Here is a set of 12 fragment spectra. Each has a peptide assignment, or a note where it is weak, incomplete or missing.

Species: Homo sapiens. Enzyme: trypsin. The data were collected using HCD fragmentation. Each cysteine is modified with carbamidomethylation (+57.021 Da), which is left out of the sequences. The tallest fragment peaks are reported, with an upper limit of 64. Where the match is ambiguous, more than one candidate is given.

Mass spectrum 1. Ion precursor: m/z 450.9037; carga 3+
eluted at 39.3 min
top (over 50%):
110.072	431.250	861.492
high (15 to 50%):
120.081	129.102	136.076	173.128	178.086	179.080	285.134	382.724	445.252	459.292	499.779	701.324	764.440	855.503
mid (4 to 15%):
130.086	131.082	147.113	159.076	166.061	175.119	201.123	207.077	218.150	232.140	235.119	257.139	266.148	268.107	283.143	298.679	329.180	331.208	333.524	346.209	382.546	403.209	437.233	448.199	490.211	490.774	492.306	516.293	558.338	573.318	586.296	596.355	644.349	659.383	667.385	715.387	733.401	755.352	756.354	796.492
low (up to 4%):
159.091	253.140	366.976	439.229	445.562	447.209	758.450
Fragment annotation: [(431.25, "y8(2+)"), (110.07, "Imm-H"), (861.49, "y8"), (285.13, "internal-FH"), (136.08, "Imm-Y"), (120.08, "Imm-F"), (129.10, "y1-H2O"), (382.72, "y7(2+)"), (764.44, "y7"), (178.09, "a1"), (499.78, "y9(2+)"), (459.29, "y4"), (257.14, "internal-FH-CO"), (298.68, "y5(2+)"), (218.15, "y2"), (147.11, "y1"), (333.52, "y9(3+)"), (235.12, "internal-HP"), (596.36, "y5"), (644.35, "internal-PPAHLQ"), (490.21, "b3"), (201.12, "y2-NH3"), (130.09, "y1-NH3"), (403.21, "internal-HPPA"), (516.29, "internal-PPAHL"), (346.21, "y3"), (755.35, "b6"), (573.32, "y10(2+)"), (382.55, "y10(3+)"), (329.18, "y3-NH3"), (667.39, "y6"), (266.15, "internal-PPA")]
Match: (ac)-YFHPPAHLQAK
P(correct): 0.99

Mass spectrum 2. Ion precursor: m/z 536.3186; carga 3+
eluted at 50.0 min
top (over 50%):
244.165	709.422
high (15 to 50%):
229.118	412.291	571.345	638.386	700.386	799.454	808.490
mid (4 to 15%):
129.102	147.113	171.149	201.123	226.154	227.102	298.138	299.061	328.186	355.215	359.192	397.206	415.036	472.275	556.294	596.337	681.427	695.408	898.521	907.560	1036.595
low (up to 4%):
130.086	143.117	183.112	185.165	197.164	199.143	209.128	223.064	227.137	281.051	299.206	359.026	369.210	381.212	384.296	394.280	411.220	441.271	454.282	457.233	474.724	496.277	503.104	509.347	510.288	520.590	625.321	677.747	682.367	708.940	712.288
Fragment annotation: [(244.17, "y2"), (709.42, "b7"), (808.49, "b8"), (700.39, "y6"), (799.45, "y7"), (638.39, "b6"), (412.29, "b4"), (571.35, "y5"), (229.12, "internal-VE"), (226.15, "y2-H2O"), (298.14, "internal-PEA"), (328.19, "internal-VVE"), (129.10, "y1-H2O"), (359.19, "y3"), (201.12, "internal-VE-CO"), (472.28, "y4"), (1036.60, "b10"), (147.11, "y1"), (227.10, "internal-PE"), (907.56, "b9"), (681.43, "a7"), (397.21, "internal-PEAV"), (171.15, "internal-VV-CO"), (355.22, "b7(2+)"), (898.52, "y8"), (384.30, "a4"), (510.29, "b10-NH3(2+)"), (299.21, "b3"), (199.14, "internal-VV"), (625.32, "internal-PEAVVE"), (130.09, "y1-NH3"), (183.11, "b2-NH3"), (227.14, "y2-NH3"), (441.27, "internal-VEVL"), (411.22, "internal-IPEA"), (394.28, "b4-H2O"), (454.28, "b9(2+)"), (496.28, "internal-PEAVV"), (509.35, "b5")]
Match: KAVIPEAVVEVLDPK
P(correct): 0.99

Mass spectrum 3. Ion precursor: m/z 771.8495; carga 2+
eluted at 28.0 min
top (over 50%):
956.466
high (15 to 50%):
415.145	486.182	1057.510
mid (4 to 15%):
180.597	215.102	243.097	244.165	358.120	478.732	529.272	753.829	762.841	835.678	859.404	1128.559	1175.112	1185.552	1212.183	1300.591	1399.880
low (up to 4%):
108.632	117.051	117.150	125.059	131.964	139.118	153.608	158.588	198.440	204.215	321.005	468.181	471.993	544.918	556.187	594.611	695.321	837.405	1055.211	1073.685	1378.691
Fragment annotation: [(956.47, "y9"), (1057.51, "y10"), (415.15, "b4"), (486.18, "b5"), (1300.59, "y13"), (244.17, "y2"), (215.10, "a2"), (358.12, "b3"), (859.40, "y8"), (762.84, "prec-H2O(2+)"), (243.10, "b2"), (1185.55, "y12"), (529.27, "y10(2+)"), (1128.56, "y11"), (478.73, "y9(2+)"), (468.18, "b5-H2O")]
Match: (ac)-AEDGATPSPSNETPK
P(correct): 0.99

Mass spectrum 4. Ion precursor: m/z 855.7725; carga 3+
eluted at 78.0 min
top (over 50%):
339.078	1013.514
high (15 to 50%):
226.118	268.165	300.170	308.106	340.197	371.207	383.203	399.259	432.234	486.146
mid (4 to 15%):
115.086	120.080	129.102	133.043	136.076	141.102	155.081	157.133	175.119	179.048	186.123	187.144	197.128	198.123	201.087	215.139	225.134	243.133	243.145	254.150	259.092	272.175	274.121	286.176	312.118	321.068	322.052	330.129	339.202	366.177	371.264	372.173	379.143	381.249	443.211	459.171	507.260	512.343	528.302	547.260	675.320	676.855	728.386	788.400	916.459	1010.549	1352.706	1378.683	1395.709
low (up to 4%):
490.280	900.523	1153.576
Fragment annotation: [(1013.51, "y8"), (268.17, "b3-H2O"), (226.12, "internal-APG"), (399.26, "b4"), (432.23, "y3"), (383.20, "internal-R(cit)PQ"), (197.13, "b2-H2O"), (330.13, "internal-EEA"), (286.18, "b3"), (788.40, "y6"), (371.26, "a4"), (675.32, "y5"), (175.12, "y1"), (1378.68, "y12-NH3"), (1395.71, "b14"), (215.14, "b2"), (547.26, "y4"), (507.26, "y8(2+)"), (312.12, "internal-EEA-H2O"), (187.14, "a2"), (916.46, "y7"), (381.25, "b4-H2O"), (512.34, "b5"), (459.17, "internal-EEAE"), (339.20, "internal-PQL"), (443.21, "internal-IEEA"), (372.17, "internal-IEE"), (1153.58, "y9-NH3")]
Match: LTAIIEEAEEAPGAR(cit)PQLQDAWR
P(correct): 0.65
Competing matches: LTAIIEEAEEAPGARPQLQDAWR selected as M+1 (prob. 0.30)

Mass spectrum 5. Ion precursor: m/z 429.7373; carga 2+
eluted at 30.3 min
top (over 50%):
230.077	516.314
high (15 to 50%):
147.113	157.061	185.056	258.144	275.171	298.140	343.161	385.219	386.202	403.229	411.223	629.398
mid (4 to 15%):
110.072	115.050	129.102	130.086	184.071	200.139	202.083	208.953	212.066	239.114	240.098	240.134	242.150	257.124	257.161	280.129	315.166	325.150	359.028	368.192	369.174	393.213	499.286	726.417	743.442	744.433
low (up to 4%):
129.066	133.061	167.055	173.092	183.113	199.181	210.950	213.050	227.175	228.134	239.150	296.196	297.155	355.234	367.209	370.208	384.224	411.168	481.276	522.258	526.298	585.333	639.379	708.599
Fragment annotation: [(230.08, "b2"), (516.31, "y4"), (629.40, "y5"), (386.20, "y3-NH3"), (385.22, "y3-H2O"), (403.23, "y3"), (275.17, "y2"), (343.16, "b3"), (258.14, "y2-NH3"), (147.11, "y1"), (129.10, "y1-H2O"), (257.16, "y2-H2O"), (257.12, "internal-QQ"), (212.07, "b2-H2O"), (315.17, "a3"), (130.09, "y1-NH3"), (242.15, "internal-IQ"), (325.15, "b3-H2O"), (726.42, "y6-NH3"), (743.44, "y6"), (200.14, "internal-NL-CO"), (202.08, "a2"), (499.29, "y4-NH3"), (199.18, "internal-LI-CO"), (227.18, "internal-LI"), (370.21, "internal-IQQ"), (355.23, "internal-LIQ"), (228.13, "internal-NL"), (213.05, "b2-NH3")]
Match: N(deam)NLIQQK
P(correct): 0.65
Competing matches: NN(deam)LIQQK (prob. 0.30)

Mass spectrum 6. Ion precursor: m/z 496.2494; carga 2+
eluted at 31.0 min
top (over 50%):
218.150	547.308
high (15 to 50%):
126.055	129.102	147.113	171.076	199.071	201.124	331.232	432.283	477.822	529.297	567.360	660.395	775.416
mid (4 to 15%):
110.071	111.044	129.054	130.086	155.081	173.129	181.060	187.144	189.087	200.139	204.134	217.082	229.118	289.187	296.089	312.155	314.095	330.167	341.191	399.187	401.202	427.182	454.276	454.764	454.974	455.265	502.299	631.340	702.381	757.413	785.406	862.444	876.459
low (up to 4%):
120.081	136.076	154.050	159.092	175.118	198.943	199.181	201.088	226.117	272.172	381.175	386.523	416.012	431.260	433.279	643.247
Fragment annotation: [(547.31, "y5"), (218.15, "y2"), (432.28, "y4"), (775.42, "y7"), (129.10, "y1-H2O"), (660.40, "y6"), (147.11, "y1"), (201.12, "y2-NH3"), (331.23, "y3"), (529.30, "y5-H2O"), (199.07, "b2-H2O"), (130.09, "y1-NH3"), (427.18, "b4-H2O"), (330.17, "internal-LDT"), (217.08, "b2"), (312.16, "internal-LDT-H2O"), (401.20, "internal-DTLA"), (189.09, "a2"), (757.41, "y7-H2O"), (200.14, "y2-H2O"), (229.12, "internal-DL"), (862.44, "y8"), (314.10, "b3-H2O"), (643.25, "b6-H2O")]
Match: Q(deam)SDLDTLAK
P(correct): 0.99

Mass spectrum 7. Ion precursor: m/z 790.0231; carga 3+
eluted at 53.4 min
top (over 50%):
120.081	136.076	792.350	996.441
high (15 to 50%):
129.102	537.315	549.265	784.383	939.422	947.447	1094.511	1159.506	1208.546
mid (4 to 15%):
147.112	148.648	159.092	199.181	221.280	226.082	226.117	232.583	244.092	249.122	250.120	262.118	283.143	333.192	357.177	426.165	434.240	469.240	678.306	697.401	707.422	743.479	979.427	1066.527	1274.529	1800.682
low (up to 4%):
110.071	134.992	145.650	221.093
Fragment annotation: [(996.44, "y8"), (120.08, "Imm-F"), (136.08, "Imm-Y"), (792.35, "y6"), (129.10, "y1-H2O"), (947.45, "b9"), (1094.51, "b10"), (939.42, "y7"), (1159.51, "y9"), (1208.55, "b11"), (549.27, "y4"), (784.38, "b8"), (147.11, "y1"), (678.31, "y5"), (979.43, "y8-NH3"), (434.24, "y3"), (226.08, "internal-NE-H2O"), (244.09, "internal-NE"), (262.12, "internal-FN"), (333.19, "y2"), (357.18, "internal-GADL"), (159.09, "Imm-W"), (469.24, "b5"), (426.17, "internal-DYF"), (226.12, "b5-H2O(2+)"), (221.09, "internal-YG")]
Match: KPGADLSDYFNYGFNEDTWK selected as M+1
P(correct): 0.90

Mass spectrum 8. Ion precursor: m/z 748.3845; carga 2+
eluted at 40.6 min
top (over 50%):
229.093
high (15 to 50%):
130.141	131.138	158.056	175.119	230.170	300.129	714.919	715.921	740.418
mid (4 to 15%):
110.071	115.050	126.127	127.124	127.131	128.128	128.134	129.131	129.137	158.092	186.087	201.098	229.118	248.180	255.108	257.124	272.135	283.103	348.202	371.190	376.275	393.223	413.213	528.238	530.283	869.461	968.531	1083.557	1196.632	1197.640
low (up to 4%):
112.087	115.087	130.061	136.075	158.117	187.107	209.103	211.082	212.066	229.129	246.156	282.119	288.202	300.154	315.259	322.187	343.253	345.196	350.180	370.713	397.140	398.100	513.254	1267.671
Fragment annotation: [(229.09, "b2"), (300.13, "b3"), (158.06, "b1"), (740.42, "y6"), (175.12, "y1"), (110.07, "Imm-H"), (1083.56, "y9"), (968.53, "y8"), (869.46, "y7"), (283.10, "b3-NH3"), (530.28, "y4"), (1197.64, "y10 iso1"), (158.09, "y1-NH3"), (1196.63, "y10"), (413.21, "b4"), (272.14, "a3"), (393.22, "y3"), (229.12, "internal-LD"), (201.10, "a2"), (371.19, "internal-AALD"), (348.20, "internal-PIH"), (528.24, "b5"), (209.10, "internal-HA"), (300.15, "internal-ALD"), (212.07, "b2-NH3"), (513.25, "y4-NH3"), (322.19, "y2"), (1267.67, "y11"), (370.71, "y6(2+)"), (282.12, "b3-H2O"), (112.09, "Imm-R-NH3"), (211.08, "b2-H2O"), (130.06, "a1")]
Match: (carb)-NAALDVEPIHAFR
P(correct): 0.99

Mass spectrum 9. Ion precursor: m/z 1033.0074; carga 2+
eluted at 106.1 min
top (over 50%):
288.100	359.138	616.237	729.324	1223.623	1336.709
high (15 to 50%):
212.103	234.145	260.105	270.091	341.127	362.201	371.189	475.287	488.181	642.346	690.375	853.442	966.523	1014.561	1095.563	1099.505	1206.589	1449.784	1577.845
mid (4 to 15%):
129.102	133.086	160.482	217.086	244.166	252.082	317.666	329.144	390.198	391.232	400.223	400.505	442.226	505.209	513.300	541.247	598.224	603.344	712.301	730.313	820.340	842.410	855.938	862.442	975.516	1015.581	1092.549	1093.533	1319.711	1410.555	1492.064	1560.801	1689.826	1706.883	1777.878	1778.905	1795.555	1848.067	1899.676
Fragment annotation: [(1336.71, "y11"), (729.32, "b6"), (288.10, "b2"), (359.14, "b3"), (616.24, "b5"), (1223.62, "y10"), (488.18, "b4"), (853.44, "y7"), (1449.78, "y12"), (1095.56, "y9"), (690.38, "y6"), (260.11, "a2"), (270.09, "b2-H2O"), (966.52, "y8"), (475.29, "y4"), (1577.85, "y13"), (341.13, "b3-H2O"), (1206.59, "y10-NH3"), (234.15, "y2"), (362.20, "y3"), (371.19, "internal-EQI"), (1099.51, "b9"), (329.14, "internal-AEQ"), (842.41, "b7"), (1706.88, "y14"), (603.34, "y5"), (442.23, "internal-AEQI"), (712.30, "b6-NH3"), (598.22, "b5-H2O"), (129.10, "y1-H2O")]
Match: (ac)-NMAEQIIQEIYSQIQSK
P(correct): 0.90

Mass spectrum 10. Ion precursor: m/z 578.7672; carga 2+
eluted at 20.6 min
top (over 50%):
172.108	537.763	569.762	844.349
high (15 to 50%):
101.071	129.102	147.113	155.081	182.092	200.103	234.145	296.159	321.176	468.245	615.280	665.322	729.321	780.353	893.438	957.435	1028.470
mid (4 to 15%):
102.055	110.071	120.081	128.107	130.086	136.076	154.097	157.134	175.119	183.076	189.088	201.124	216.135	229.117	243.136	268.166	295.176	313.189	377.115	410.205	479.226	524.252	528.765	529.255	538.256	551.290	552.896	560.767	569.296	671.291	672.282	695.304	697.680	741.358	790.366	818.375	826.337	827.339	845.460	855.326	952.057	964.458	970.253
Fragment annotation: [(569.76, "prec-H2O(2+)"), (844.35, "y7"), (172.11, "a2"), (957.44, "y8"), (321.18, "y3"), (234.15, "y2"), (780.35, "y7-CH4SO"), (893.44, "y8-CH4SO"), (729.32, "y6"), (200.10, "b2"), (468.25, "y4"), (147.11, "y1"), (182.09, "b2-H2O"), (129.10, "y1-H2O"), (101.07, "a1"), (615.28, "y5"), (665.32, "y6-CH4SO"), (1028.47, "y9"), (296.16, "b3-NH3"), (229.12, "internal-LD"), (201.12, "internal-LD-CO"), (130.09, "y1-NH3"), (410.21, "b4-H2O"), (377.12, "internal-DNM(ox)"), (120.08, "Imm-F"), (183.08, "b2-NH3"), (313.19, "b3"), (216.14, "y2-H2O"), (826.34, "y7-H2O"), (295.18, "b3-H2O")]
Match: QALDNM(ox)FSSK
P(correct): 0.99

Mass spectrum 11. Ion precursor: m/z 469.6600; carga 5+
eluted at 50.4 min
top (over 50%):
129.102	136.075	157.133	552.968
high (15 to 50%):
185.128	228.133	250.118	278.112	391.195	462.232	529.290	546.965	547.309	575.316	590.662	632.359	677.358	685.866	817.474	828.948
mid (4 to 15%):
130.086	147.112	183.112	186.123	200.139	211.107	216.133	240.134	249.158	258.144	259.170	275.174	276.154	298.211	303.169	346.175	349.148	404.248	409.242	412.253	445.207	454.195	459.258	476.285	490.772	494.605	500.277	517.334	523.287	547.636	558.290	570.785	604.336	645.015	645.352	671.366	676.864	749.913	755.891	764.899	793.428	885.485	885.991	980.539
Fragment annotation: [(552.97, "y14(3+)"), (157.13, "a2"), (136.08, "Imm-Y"), (129.10, "y1-H2O"), (685.87, "y11(2+)"), (575.32, "b5"), (547.31, "y9(2+)"), (828.95, "y14(2+)"), (817.47, "y7"), (228.13, "internal-LN"), (185.13, "b2"), (677.36, "y11-NH3(2+)"), (391.20, "internal-LNY"), (529.29, "y13(3+)"), (278.11, "internal-NY"), (632.36, "y5"), (250.12, "internal-NY-CO"), (462.23, "internal-NYIA"), (590.66, "y15(3+)"), (749.91, "y12(2+)"), (517.33, "y4"), (793.43, "y13(2+)"), (980.54, "y8"), (490.77, "y8(2+)"), (645.35, "y16(3+) iso1"), (404.25, "y3"), (258.14, "y2-H2O"), (412.25, "b4"), (604.34, "y10(2+)"), (216.13, "internal-SK"), (276.15, "y2"), (885.99, "y15(2+) iso1"), (558.29, "b5-NH3"), (130.09, "y1-NH3"), (500.28, "y12(3+)"), (409.24, "y7(2+)"), (645.02, "y16(3+)"), (147.11, "y1"), (755.89, "b13-NH3(2+)"), (676.86, "y11-H2O(2+)"), (885.49, "y15(2+)"), (298.21, "b3"), (259.17, "y4(2+)"), (186.12, "internal-GK"), (200.14, "internal-LN-CO")]
Match: AILNYIASKYNLYGKDIKEK
P(correct): 0.99

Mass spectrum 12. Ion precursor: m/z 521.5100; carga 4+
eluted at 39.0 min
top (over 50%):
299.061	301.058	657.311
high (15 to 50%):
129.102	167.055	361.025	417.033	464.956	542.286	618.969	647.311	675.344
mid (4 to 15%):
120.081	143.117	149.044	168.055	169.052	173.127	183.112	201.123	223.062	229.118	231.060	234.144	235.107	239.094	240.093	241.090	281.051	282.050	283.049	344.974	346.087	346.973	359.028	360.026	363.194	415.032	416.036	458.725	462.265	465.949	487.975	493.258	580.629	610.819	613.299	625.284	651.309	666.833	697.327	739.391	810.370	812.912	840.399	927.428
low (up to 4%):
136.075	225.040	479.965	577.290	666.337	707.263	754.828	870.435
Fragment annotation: [(657.31, "y16(3+)"), (618.97, "y15(3+)"), (675.34, "y11(2+)"), (542.29, "y13(3+)"), (739.39, "y12(2+)"), (201.12, "a2"), (462.27, "y4"), (580.63, "y14(3+)"), (120.08, "Imm-F"), (610.82, "y10(2+)"), (346.09, "internal-DDD"), (229.12, "b2"), (666.83, "y11-NH3(2+)"), (363.19, "y3"), (493.26, "y12(3+)"), (812.91, "y13(2+)"), (577.29, "y5"), (666.34, "y11-H2O(2+)"), (870.44, "y14(2+)")]
Match: LDDDFKEMERKVDVTSR
P(correct): 0.90